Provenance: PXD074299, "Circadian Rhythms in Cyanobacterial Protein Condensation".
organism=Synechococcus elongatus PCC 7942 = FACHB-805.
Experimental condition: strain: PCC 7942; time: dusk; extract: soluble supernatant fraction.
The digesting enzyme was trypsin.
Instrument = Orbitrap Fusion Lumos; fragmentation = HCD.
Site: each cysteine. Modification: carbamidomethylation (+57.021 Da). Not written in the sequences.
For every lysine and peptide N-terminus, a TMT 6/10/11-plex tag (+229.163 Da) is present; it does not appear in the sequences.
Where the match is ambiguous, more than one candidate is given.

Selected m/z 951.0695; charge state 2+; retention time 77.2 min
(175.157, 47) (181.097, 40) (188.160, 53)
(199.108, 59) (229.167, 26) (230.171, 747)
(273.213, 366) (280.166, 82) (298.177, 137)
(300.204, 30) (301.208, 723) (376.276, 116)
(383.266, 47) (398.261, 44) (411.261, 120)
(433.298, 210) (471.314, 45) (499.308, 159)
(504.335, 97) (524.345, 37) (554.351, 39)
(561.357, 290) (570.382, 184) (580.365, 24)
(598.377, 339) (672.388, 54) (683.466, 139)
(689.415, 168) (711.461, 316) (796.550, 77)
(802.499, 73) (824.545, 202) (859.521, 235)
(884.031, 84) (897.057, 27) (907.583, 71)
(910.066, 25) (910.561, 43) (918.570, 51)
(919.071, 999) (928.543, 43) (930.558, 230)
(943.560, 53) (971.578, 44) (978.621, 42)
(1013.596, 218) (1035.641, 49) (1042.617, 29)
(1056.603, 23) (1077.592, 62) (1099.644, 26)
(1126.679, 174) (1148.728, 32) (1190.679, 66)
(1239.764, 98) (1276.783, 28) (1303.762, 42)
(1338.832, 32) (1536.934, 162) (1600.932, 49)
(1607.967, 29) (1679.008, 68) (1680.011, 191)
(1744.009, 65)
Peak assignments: 376.276 -> y1 +K, 433.298 -> y2 +G, 504.335 -> y3 +A, 561.357 -> y4 +G, 689.415 -> y5 +Q, 802.499 -> y6 +L, 859.521 -> y7 +G, 930.558 -> y8 +A, 1077.592 -> y9 +M(+15.99), 1190.679 -> y10 +L, 1303.762 -> y11 +I, 1600.932 -> y14 +PTV, 301.208 -> b1 +A, 398.261 -> b2 +P, 499.308 -> b3 +T, 598.377 -> b4 +V, 711.461 -> b5 +I, 824.545 -> b6 +L, 971.578 -> b7 +M(+15.99), 1042.617 -> b8 +A, 1099.644 -> b9 +G, 672.388 -> y5-17, 1013.596 -> y9-64, 1126.679 -> y10-64, 1239.764 -> y11-64, 1338.832 -> y12-64, 1536.934 -> y14-64, 580.365 -> b4-18, 907.583 -> b7-64, 978.621 -> b8-64, 1035.641 -> b9-64, 1148.728 -> b10-64, 1276.783 -> b11-64, 273.213 -> a1, 471.314 -> a3, 570.382 -> a4, 683.466 -> a5, 796.550 -> a6, 919.071 -> parent-64^2+, 181.097 -> internal PT-18, 199.108 -> internal PT, 280.166 -> internal PTV-18, 298.177 -> internal PTV, 411.261 -> internal PTVI, 524.345 -> internal PTVIL, 230.171 -> cleaved tag
Assignment: APTVILM(+15.99)AGLQGAGK, confident
Mods: oxidation on M7
Theoretical neutral mass: 1900.1221 Da
Precursor error: +1.2 ppm
Order taken from the database: none